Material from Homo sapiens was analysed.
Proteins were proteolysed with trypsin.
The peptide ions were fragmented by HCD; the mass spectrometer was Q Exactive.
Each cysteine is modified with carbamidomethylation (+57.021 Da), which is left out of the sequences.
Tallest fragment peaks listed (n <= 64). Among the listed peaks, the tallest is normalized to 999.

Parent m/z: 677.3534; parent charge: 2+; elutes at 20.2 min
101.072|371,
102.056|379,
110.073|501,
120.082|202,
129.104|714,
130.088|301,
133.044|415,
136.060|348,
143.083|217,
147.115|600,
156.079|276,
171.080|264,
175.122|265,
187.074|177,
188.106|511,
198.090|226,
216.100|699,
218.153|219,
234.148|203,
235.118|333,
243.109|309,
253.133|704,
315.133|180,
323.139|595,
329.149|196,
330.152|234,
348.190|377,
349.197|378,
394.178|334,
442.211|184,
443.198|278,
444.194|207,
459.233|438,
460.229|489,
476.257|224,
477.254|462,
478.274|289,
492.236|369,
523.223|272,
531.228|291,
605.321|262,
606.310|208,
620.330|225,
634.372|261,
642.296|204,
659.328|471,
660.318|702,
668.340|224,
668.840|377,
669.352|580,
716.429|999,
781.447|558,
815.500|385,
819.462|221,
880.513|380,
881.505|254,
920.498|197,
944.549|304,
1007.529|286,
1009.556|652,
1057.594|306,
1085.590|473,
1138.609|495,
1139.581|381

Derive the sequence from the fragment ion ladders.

Precursor record: m/z 677.3534 | charge 2+ | neutral mass 1352.692 Da.

We read the y series from the C-terminus, starting from water plus a proton (19.018):
y1 147.115: +128.097 = K
y2 218.153: +71.038 = A
y4 478.274: +260.121 = tentatively L/I + M(+15.99), or P + Y, order unknown
y5 634.372: +156.098 = R
y6 781.447: +147.075 = F
y7 880.513: +99.066 = V
y8 1009.556: +129.043 = E
y9 1138.609: +129.053 = E
Beyond the last y ion, up to the whole peptide (MH+): 215.09 = tentatively N + T, or Q + S, order unknown

What the steps support is [gap 215.09]EEVFR[gap 260.121]AK; they leave the rest open.

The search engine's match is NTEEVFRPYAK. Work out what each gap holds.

Gap 215.09 -> NT (215.091)
Gap 260.121 -> PY (260.116)
Its calculated mass is 1352.672 Da, and the precursor gives 1352.692.

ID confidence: very high
Assignments:
129.104 → y1-H2O
216.100 → b2
1009.556 → y8
147.115 → y1
781.447 → y6
188.106 → a2
1138.609 → y9
880.513 → y7
102.056 → Imm-E
668.840 → parent-NH3++
130.088 → y1-NH3
478.274 → y4
634.372 → y5
198.090 → b2-H2O
620.330 → y10++
668.340 → parent-H2O++
218.153 → y2
120.082 → Imm-F